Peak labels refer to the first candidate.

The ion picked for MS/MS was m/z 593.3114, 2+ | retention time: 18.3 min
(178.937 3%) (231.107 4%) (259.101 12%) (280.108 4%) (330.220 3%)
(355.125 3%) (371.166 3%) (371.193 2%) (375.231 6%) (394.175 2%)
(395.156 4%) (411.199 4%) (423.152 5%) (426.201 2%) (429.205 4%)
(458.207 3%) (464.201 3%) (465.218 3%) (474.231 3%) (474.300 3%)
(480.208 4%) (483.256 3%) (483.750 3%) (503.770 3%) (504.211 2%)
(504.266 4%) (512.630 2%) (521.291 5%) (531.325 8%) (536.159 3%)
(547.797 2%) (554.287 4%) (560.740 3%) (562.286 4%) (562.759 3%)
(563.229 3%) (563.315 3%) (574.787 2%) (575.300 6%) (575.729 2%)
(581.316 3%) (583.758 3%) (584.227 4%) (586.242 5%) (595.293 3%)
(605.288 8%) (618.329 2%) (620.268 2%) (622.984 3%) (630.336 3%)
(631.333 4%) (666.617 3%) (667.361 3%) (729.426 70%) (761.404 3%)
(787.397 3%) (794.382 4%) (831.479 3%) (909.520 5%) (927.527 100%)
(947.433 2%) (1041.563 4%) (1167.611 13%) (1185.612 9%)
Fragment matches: 375.231 (y3), 474.300 (y4), 531.325 (y5), 729.426 (y7), 927.527 (y9), 1041.563 (y10), 521.291 (y10^2+), 259.101 (b2), 909.520 (y9-18), 794.382 (b8-17), 231.107 (a2), 1185.612 (p)
Potential peptides:
#1 (cam)-SNPTPTGVVTR	0.80
Neutral mass: 1184.608 Da

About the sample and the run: The sample is from Caulobacter vibrioides NA1000. Experimental condition: strain: NA1000; medium: PYE. Proteolytic enzyme: trypsin. The instrument in this experiment was timsTOF Pro.